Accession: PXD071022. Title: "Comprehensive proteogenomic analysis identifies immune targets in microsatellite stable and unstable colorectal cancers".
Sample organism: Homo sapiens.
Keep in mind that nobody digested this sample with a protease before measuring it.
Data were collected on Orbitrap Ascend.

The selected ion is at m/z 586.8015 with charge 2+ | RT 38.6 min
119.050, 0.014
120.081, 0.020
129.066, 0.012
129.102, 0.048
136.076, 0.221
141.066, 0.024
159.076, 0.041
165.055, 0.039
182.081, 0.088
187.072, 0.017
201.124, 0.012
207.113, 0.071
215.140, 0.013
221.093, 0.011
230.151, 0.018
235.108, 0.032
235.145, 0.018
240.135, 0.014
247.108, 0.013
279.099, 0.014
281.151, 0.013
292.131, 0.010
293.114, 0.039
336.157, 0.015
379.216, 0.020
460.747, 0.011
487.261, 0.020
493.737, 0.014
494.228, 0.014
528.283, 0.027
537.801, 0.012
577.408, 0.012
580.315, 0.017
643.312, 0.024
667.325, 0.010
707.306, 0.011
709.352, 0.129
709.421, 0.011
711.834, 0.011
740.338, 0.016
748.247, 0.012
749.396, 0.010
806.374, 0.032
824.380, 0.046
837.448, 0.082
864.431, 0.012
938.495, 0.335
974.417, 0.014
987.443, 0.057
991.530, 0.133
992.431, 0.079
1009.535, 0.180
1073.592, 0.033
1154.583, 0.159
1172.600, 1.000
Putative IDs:
* YATKERIEY - very strong, 99%
Calculated monoisotopic mass: 1171.5873 Da
Intensity explained: 72%
Bond coverage: 7 of 8
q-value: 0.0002
Precursor neutral mass: 1171.588 Da
Stretches of unproven order: I7-E8
Ion assignments: y1 (182.081), y4 (580.315), y5 (709.352), y6 (837.448), y7 (938.495), y8 (1009.535), b2 (235.108), b3 (336.157), b6 (749.396), b8 (991.530), y2-H2O (293.114), y7-H2O(2+) (460.747), b8-H2O(2+) (487.261), a2 (207.113), precursor (1172.600), int(TK) (230.151), Imm-Y (136.076)